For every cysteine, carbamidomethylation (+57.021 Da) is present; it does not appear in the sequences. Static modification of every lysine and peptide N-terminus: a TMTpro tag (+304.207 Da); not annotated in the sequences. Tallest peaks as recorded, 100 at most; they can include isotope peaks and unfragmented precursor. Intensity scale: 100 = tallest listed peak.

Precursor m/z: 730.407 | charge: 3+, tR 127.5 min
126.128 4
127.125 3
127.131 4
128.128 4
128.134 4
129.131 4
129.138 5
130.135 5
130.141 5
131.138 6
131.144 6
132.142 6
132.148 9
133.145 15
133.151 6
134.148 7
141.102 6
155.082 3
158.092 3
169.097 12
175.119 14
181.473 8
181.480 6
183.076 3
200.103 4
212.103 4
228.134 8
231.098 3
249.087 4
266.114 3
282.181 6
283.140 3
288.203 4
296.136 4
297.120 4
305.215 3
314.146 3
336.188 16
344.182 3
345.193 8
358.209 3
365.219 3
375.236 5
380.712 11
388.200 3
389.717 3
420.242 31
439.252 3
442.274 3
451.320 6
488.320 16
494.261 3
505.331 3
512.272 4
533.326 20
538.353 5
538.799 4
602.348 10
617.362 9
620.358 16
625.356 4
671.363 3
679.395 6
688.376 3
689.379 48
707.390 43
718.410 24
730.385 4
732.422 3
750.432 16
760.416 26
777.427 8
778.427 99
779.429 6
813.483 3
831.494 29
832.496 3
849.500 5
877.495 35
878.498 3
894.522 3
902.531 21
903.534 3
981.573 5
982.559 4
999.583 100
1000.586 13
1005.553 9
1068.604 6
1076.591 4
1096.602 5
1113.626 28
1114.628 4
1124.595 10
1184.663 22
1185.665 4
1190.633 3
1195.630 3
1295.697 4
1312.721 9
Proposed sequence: DISSAVQANPALTELSLR [0.99]
Calculated mass: 2188.2024 Da; Intensity explained: 86%; Bond coverage: 17 of 17; Taxon: Mus musculus; Order not fixed by the main ion series: none
Ion assignments: [(999.583, "y9"), (778.427, "b5"), (689.379, "b4-H2O"), (707.390, "b4"), (877.495, "b6"), (420.242, "b1"), (831.494, "y7"), (1113.626, "y10"), (760.416, "b5-H2O"), (718.410, "y6"), (1184.663, "y11"), (902.531, "y8"), (533.326, "b2"), (750.432, "a5"), (488.320, "y4"), (620.358, "b3"), (133.145, "reporter"), (175.119, "y1"), (1000.586, "y9 isotope"), (169.097, "int(PA)"), (602.348, "b3-H2O"), (617.362, "y5"), (1312.721, "y12"), (1005.553, "b7"), (132.148, "reporter"), (228.134, "int(VQ)"), (134.148, "reporter"), (132.142, "reporter"), (131.138, "reporter"), (131.144, "reporter"), (141.102, "int(PA-CO)"), (133.151, "reporter"), (282.181, "int(PAL)"), (779.429, "b5 isotope"), (679.395, "a4"), (375.236, "y3"), (849.500, "a6"), (981.573, "y9-H2O"), (130.135, "reporter"), (130.141, "reporter"), (1096.602, "y10-NH3"), (129.138, "reporter"), (1295.697, "y12-NH3"), (212.103, "int(NP)"), (128.128, "reporter"), (512.272, "int(PALTE)"), (1114.628, "y10 isotope"), (129.131, "reporter"), (1076.591, "b8"), (127.131, "reporter"), (288.203, "y2"), (1185.665, "y11 isotope"), (982.559, "y9-NH3"), (128.134, "reporter"), (126.128, "reporter"), (200.103, "int(QA)"), (625.356, "int(PALTEL)"), (505.331, "a2"), (127.125, "reporter"), (283.140, "int(ANP)"), (358.209, "y3-NH3"), (832.496, "y7 isotope"), (903.534, "y8 isotope"), (344.182, "int(LTE)"), (231.098, "int(TE)"), (1190.633, "b9"), (158.092, "y1-NH3"), (878.498, "b6 isotope"), (314.146, "int(QAN)"), (305.215, "tag ion"), (813.483, "y7-H2O")]

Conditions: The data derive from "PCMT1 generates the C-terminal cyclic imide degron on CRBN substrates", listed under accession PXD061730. The study covers Homo sapiens and Mus musculus. Experimental condition: run type: fraction series; material: hippocampus; tmt channels: wild type and Crbn knockout mice (4 each); fraction: 10. Cleavage enzyme: trypsin. Precursors were fragmented using HCD; instrument: Orbitrap Eclipse.